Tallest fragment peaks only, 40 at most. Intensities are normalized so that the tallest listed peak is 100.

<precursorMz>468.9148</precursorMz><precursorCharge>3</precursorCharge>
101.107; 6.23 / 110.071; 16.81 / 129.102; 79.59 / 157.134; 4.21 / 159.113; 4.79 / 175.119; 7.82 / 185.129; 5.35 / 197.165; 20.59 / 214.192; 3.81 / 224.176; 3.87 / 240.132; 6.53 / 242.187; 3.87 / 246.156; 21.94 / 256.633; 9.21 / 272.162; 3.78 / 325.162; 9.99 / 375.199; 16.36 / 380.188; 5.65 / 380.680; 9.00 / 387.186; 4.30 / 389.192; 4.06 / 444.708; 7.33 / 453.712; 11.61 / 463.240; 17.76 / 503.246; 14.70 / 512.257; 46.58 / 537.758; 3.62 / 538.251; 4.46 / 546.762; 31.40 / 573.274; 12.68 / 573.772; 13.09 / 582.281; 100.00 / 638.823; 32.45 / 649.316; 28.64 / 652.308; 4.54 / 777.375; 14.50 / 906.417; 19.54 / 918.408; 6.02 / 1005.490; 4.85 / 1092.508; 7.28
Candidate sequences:
1) KIASVEQHHEAR	99%
Theoretical neutral mass: 1403.7270 Da
Precursor mass error: -3.1 ppm
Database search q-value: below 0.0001
Protein: Rubrerythrin (Amuc_2072, B2UPB0)
Residues whose order the peaks leave open: none
Assignments:
101.107; 6.23 a1 / 110.071; 16.81 imm(H) / 129.102; 79.59 ? / 157.134; 4.21 IA-CO internal / 159.113; 4.79 ? / 175.119; 7.82 y1 / 185.129; 5.35 IA internal / 197.165; 20.59 ? / 214.192; 3.81 a2 / 224.176; 3.87 b2-H2O / 240.132; 6.53 ? / 242.187; 3.87 b2 / 246.156; 21.94 y2 / 256.633; 9.21 y4++ / 272.162; 3.78 IAS internal / 325.162; 9.99 y5++ / 375.199; 16.36 y3 / 380.188; 5.65 y6-H2O++ / 380.680; 9.00 y6-NH3++ / 387.186; 4.30 ASVE internal / 389.192; 4.06 y6++ / 444.708; 7.33 y7-H2O++ / 453.712; 11.61 y7++ / 463.240; 17.76 p-NH3+++ / 503.246; 14.70 y8++ / 512.257; 46.58 y4 / 537.758; 3.62 y9-H2O++ / 538.251; 4.46 y9-NH3++ / 546.762; 31.40 y9++ / 573.274; 12.68 y10-H2O++ / 573.772; 13.09 y10-NH3++ / 582.281; 100.00 y10++ / 638.823; 32.45 y11++ / 649.316; 28.64 y5 / 652.308; 4.54 ? / 777.375; 14.50 y6 / 906.417; 19.54 y7 / 918.408; 6.02 ? / 1005.490; 4.85 y8 / 1092.508; 7.28 y9

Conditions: Taxonomy: Akkermansia muciniphila ATCC BAA-835. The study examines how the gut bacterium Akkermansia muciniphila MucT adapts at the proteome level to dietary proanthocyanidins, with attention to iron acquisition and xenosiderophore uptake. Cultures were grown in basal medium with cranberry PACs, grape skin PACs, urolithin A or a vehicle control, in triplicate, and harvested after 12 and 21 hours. Peptides were generated by digestion with trypsin. The mass spectrometer used was Orbitrap Exploris 480, with HCD as the fragmentation method.